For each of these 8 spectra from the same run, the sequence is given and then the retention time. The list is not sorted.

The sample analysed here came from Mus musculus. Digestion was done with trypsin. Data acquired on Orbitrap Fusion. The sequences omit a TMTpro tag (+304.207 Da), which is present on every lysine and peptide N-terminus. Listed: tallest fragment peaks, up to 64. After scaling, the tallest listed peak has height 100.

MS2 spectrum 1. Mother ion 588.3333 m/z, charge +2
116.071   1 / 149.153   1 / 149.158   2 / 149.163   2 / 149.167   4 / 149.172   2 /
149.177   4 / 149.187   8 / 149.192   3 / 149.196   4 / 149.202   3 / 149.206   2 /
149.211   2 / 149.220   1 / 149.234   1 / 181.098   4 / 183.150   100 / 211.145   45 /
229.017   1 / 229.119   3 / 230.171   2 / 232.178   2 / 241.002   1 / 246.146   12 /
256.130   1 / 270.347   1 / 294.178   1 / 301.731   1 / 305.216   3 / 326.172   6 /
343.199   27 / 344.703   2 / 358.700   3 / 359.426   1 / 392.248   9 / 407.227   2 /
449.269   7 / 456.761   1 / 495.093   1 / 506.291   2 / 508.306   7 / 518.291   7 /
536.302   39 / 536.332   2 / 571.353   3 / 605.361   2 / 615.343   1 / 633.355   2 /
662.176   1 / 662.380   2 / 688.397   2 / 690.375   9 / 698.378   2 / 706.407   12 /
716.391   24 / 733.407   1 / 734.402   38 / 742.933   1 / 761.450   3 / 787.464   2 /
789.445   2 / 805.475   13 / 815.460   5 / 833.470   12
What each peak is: 183.150 -> internal PI-CO, 211.145 -> internal PI, 229.119 -> y2-NH3, 246.146 -> y2, 305.216 -> intact tag, 326.172 -> y3-NH3, 343.199 -> y3, 392.248 -> b1, 449.269 -> b2, 508.306 -> a3, 518.291 -> b3-H2O, 536.302 -> b3, 605.361 -> a4, 615.343 -> b4-H2O, 633.355 -> b4, 706.407 -> a5, 716.391 -> b5-H2O, 734.402 -> b5, 805.475 -> a6, 815.460 -> b6-H2O, 833.470 -> b6
Likeliest peptide: SGSPTVPIN (prob. 0.99)
Retention time: 87.2 min

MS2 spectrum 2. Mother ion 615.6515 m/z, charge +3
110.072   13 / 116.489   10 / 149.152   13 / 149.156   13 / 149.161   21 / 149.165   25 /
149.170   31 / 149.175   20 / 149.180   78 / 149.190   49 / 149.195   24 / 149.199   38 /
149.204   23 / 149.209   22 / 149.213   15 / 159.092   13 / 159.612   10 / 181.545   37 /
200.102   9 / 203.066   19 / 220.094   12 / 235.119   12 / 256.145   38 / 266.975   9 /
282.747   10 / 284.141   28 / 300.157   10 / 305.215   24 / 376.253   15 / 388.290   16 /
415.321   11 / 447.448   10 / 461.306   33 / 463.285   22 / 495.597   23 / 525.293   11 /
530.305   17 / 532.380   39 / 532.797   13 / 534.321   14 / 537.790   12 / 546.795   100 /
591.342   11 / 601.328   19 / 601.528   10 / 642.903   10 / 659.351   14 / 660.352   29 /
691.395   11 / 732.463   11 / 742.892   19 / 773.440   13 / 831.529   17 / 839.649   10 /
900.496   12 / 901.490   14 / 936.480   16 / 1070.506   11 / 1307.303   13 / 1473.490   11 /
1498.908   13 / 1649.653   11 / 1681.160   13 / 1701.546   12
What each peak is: 110.072 -> imm(H), 159.092 -> imm(W), 203.066 -> y2-NH3, 220.094 -> y2, 305.215 -> intact tag, 376.253 -> b1, 463.285 -> b2, 534.321 -> b3, 537.790 -> b8-H2O^2+, 546.795 -> b8^2+, 591.342 -> b4, 936.480 -> b7
Likeliest peptide: ASAGECLRHPWLNS (prob. 0.99)
Retention time: 121.1 min

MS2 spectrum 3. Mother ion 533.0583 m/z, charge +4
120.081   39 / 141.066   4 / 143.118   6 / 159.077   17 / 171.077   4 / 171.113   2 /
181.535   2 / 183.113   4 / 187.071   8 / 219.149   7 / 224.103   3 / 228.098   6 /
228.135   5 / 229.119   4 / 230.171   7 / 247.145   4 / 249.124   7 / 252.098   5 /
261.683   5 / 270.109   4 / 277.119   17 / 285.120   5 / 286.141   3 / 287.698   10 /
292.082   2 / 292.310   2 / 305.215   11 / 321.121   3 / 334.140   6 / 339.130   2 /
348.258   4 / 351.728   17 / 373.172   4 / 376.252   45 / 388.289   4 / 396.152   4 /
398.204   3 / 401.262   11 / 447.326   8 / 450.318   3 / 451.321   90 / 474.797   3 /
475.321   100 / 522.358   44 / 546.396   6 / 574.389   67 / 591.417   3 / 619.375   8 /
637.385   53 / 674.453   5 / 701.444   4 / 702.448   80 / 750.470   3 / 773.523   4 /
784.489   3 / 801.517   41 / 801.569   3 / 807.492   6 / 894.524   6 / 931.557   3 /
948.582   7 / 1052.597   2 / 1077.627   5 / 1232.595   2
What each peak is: 120.081 -> imm(F), 141.066 -> internal GT-H2O, 143.118 -> internal GI-CO, 159.077 -> internal GT, 171.113 -> internal GI, 187.071 -> internal EG, 219.149 -> internal VF-CO, 228.135 -> internal VQ, 229.119 -> internal ID, 247.145 -> internal VF, 249.124 -> internal FE-CO, 261.683 -> y2^2+, 277.119 -> internal FE, 286.141 -> internal GID, 305.215 -> intact tag, 334.140 -> internal FEG, 348.258 -> a1, 373.172 -> internal SGID, 376.252 -> b1, 447.326 -> a2, 451.321 -> y1, 475.321 -> b2, 522.358 -> y2, 546.396 -> a3, 574.389 -> b3, 619.375 -> y3-H2O, 637.385 -> y3, 674.453 -> a4, 702.448 -> b4, 750.470 -> y4, 773.523 -> a5, 784.489 -> b5-NH3, 801.517 -> b5, 807.492 -> y5, 894.524 -> y6, 931.557 -> b6-NH3, 948.582 -> b6, 1052.597 -> y8, 1077.627 -> b7
Likeliest peptide: AVVQVFEGTSGIDAK (prob. 0.99)
Retention time: 157.2 min

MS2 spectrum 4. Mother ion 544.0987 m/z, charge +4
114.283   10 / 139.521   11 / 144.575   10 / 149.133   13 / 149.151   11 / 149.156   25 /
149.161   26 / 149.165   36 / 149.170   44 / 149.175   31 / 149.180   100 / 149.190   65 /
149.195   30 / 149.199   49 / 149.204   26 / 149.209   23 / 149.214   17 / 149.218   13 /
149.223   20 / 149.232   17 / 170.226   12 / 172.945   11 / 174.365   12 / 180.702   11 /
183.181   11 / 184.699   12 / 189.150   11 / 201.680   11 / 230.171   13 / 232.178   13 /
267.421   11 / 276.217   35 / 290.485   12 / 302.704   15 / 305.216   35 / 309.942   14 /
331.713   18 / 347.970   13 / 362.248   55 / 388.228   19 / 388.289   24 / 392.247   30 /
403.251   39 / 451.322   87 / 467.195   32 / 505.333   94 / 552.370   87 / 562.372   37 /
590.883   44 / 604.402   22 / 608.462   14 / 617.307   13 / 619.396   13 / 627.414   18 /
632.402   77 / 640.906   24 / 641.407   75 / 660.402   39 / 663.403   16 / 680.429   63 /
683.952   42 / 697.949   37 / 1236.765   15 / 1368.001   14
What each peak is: 305.216 -> intact tag, 331.713 -> y3-H2O^2+, 392.247 -> b1, 451.322 -> y1, 505.333 -> b2, 552.370 -> y2, 562.372 -> b5^2+, 590.883 -> b6^2+, 604.402 -> b3, 632.402 -> b7-H2O^2+, 641.407 -> b7^2+, 663.403 -> y3-NH3, 680.429 -> y3, 697.949 -> b8^2+
Likeliest peptide: SLVSKGTLVQTK (prob. 0.99)
Retention time: 117.9 min

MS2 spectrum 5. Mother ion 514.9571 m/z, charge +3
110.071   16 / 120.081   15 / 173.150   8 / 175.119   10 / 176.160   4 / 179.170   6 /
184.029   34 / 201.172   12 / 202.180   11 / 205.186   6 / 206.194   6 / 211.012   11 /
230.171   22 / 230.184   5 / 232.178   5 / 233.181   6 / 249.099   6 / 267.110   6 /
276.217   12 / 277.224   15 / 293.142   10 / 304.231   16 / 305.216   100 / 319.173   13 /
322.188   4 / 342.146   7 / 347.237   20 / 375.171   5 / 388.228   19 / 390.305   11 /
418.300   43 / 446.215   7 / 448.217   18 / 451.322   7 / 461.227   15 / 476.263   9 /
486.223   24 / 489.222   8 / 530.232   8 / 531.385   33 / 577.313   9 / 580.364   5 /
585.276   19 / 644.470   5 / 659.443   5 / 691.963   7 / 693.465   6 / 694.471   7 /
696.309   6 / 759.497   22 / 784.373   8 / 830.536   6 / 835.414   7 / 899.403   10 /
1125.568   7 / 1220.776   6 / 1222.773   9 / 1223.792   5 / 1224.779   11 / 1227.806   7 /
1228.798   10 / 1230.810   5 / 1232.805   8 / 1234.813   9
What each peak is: 110.071 -> imm(H), 175.119 -> y1, 293.142 -> y5^2+, 305.216 -> intact tag, 319.173 -> y3, 390.305 -> a1, 418.300 -> b1, 448.217 -> y4, 531.385 -> b2, 585.276 -> y5, 644.470 -> b3, 696.309 -> y6-NH3, 759.497 -> b4, 784.373 -> y7, 830.536 -> b5, 899.403 -> y8, 1125.568 -> y10
Likeliest peptide: ILLDAQHESGR (prob. 0.99)
Retention time: 90.3 min

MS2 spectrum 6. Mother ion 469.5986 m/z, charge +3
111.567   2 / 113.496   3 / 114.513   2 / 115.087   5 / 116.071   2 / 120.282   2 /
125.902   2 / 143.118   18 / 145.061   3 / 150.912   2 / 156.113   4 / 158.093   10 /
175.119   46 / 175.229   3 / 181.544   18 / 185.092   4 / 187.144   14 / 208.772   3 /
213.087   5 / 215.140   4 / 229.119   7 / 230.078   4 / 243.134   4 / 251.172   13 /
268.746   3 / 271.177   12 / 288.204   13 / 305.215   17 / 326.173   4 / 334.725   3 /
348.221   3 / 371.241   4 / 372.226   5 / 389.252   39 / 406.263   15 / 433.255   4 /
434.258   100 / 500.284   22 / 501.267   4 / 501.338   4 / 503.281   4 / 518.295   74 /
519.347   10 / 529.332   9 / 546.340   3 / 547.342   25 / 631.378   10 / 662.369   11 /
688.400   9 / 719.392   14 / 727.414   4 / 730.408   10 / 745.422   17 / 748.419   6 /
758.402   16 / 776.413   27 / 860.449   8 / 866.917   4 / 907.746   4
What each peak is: 158.093 -> y1-NH3, 175.119 -> y1, 187.144 -> internal TL-CO, 215.140 -> internal TL, 229.119 -> internal ID, 230.078 -> internal DGG, 243.134 -> internal LE, 271.177 -> y2-NH3, 288.204 -> y2, 305.215 -> intact tag, 371.241 -> y3-H2O, 372.226 -> y3-NH3, 389.252 -> y3, 406.263 -> a1, 434.258 -> b1, 500.284 -> y4-H2O, 501.267 -> y4-NH3, 518.295 -> y4, 519.347 -> a2, 529.332 -> b2-H2O, 547.342 -> b2, 631.378 -> y5, 662.369 -> b3, 688.400 -> y6, 719.392 -> b4, 727.414 -> y7-H2O, 745.422 -> y7, 748.419 -> a5, 758.402 -> b5-H2O, 776.413 -> b5, 860.449 -> y8
Likeliest peptide: EIDGGLETLR (prob. 0.99)
Retention time: 110.5 min

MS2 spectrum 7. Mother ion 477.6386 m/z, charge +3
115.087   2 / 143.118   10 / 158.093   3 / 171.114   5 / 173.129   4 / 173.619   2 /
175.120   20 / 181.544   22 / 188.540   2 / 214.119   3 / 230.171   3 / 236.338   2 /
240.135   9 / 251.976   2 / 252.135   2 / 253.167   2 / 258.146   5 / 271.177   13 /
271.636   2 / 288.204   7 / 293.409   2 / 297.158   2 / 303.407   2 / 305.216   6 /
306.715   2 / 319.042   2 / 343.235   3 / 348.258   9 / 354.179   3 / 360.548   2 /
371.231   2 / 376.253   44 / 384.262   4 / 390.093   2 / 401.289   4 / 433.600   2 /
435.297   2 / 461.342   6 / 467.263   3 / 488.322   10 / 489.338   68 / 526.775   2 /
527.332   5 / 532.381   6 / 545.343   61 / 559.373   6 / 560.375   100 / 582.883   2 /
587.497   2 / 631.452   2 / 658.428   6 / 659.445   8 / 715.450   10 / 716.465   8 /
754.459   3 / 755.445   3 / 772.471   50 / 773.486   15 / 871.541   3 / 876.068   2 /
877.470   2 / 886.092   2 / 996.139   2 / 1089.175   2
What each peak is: 143.118 -> internal AV-CO, 158.093 -> y1-NH3, 171.114 -> internal AV, 175.120 -> y1, 214.119 -> internal VGG, 240.135 -> internal LGS-H2O, 258.146 -> internal LGS, 271.177 -> y2-NH3, 288.204 -> y2, 305.216 -> intact tag, 348.258 -> a1, 371.231 -> internal LGSI, 376.253 -> b1, 384.262 -> y3-NH3, 401.289 -> y3, 461.342 -> a2, 488.322 -> y4, 489.338 -> b2, 527.332 -> y5-H2O, 532.381 -> a3, 545.343 -> y5, 560.375 -> b3, 631.452 -> a4, 658.428 -> y6, 659.445 -> b4, 715.450 -> y7, 716.465 -> b5, 754.459 -> y8-H2O, 755.445 -> y8-NH3, 772.471 -> y8, 773.486 -> b6, 871.541 -> y9
Likeliest peptide: ALAVGGLGSIIR (prob. 0.99)
Retention time: 160.2 min

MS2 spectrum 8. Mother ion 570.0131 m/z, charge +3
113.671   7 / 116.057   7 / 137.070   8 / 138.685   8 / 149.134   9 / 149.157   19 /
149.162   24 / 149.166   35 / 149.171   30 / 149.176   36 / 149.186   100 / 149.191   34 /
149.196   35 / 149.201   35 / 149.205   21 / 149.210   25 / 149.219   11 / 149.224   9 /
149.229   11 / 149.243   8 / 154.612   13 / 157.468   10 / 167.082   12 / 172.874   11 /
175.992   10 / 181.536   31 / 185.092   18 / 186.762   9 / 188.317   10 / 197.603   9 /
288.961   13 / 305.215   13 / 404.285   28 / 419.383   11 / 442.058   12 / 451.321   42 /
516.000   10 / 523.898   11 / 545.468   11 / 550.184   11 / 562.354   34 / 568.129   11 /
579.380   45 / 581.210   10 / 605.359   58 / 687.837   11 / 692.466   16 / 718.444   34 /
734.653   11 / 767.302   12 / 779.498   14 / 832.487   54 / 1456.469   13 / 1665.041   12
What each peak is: 305.215 -> intact tag, 404.285 -> b1, 451.321 -> y1, 562.354 -> y2-NH3, 579.380 -> y2, 605.359 -> b4, 692.466 -> y3, 718.444 -> b5, 779.498 -> y4, 832.487 -> b6
Likeliest peptide: VGSGLNPSIQK (prob. 0.99)
Retention time: 108.0 min